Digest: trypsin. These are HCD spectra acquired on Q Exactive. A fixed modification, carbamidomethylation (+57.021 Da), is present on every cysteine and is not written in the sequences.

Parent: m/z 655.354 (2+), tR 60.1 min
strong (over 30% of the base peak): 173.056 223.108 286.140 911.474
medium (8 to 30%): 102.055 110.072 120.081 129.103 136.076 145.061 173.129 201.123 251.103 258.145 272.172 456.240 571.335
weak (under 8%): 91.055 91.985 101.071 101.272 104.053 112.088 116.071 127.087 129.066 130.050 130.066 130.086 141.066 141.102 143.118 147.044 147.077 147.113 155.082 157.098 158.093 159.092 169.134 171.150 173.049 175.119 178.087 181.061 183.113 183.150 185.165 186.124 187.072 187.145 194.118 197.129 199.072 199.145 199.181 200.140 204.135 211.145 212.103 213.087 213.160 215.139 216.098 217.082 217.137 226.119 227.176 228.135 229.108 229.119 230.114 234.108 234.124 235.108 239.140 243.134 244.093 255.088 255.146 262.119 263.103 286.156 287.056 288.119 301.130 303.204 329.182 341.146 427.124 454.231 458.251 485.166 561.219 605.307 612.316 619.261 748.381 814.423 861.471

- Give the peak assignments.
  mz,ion
175.12,y1 +R
272.17,y2 +P
458.25,y3 +W
571.34,y4 +L
814.42,y7 +GAD
911.47,y8 +P
456.24,y8^2
173.06,b1 +[Carbamyl]-E
286.14,b2 +L
158.09,y1-17
255.15,y2-17
145.06,a1
258.15,a2
101.07,int. GA-28
127.09,int. PG-28
129.07,int. GA
155.08,int. PG
183.15,int. IP-28
187.07,int. AD
199.18,int. LI-28
201.12,int. DL-28
211.15,int. IP
226.12,int. PGA
227.18,int. LI
229.12,int. DL
244.09,int. GAD
341.15,int. PGAD
454.23,int. PGADL
102.06,imm E
112.09,imm R-17
159.09,imm W

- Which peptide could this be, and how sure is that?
  [Carbamyl]-ELIPGADLWPR (90%)

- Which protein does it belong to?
  Phosphoribosylformylglycinamidine synthase (purL, A0AAW4AUM6), residues 1149 to 1159.

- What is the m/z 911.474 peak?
  Ion: y8. m/z: 911.474. Corresponds to the last 8 residues (PGADLWPR), charge 1+.